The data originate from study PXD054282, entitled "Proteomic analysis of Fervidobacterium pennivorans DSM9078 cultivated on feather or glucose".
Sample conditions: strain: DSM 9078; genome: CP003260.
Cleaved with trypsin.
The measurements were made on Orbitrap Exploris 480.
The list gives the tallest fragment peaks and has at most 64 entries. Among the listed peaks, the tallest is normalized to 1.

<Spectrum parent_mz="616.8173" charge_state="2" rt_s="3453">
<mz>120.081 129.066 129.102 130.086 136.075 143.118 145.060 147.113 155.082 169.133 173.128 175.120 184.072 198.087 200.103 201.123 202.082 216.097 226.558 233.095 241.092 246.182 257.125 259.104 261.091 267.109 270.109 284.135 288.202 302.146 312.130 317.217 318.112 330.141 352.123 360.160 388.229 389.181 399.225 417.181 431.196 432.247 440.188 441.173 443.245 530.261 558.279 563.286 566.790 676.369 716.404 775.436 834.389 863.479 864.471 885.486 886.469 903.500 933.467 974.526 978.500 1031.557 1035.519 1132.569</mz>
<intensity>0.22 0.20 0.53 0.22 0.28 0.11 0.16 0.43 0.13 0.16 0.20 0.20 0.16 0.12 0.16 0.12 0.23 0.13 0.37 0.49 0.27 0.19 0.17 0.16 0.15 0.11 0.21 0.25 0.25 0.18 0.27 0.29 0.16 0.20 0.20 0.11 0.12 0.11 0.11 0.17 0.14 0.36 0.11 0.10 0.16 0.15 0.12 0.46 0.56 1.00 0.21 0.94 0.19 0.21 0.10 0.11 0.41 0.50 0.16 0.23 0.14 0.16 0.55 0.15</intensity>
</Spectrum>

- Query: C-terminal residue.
  Lysine, i.e. K.

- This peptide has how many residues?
  Length: 13 residues.

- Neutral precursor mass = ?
  1231.620 Da. Working: subtract the proton mass 1.00728 from the m/z, then multiply by 2.

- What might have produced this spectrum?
  * GGSGAQVLMDAVK, probability 99%

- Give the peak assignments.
  int. GA at 129.07, y1-H2O+ at 129.10, y1-NH3+ at 130.09, int. GS at 145.06, y1+ at 147.11, b3-H2O+ at 184.07, int. SGA-H2O at 198.09, int. AQ at 200.10, b3+ at 202.08, int. SGA at 216.10, b4-H2O+ at 241.09, y2+ at 246.18, int. GAQ at 257.13, b4+ at 259.10, a5+ at 302.15, b5-H2O+ at 312.13, y3+ at 317.22, int. MDA at 318.11, b5+ at 330.14, int. LMD at 360.16, y7++ at 388.23, int. MDAV at 417.18, int. LMDA at 431.20, y4+ at 432.25, b6-H2O+ at 440.19, b6-NH3+ at 441.17, y8-H2O++ at 443.25, y5+ at 563.29, y6+ at 676.37, y7+ at 775.44, y8-H2O+ at 885.49, y8-NH3+ at 886.47, y8+ at 903.50, y9+ at 974.53, y10+ at 1031.56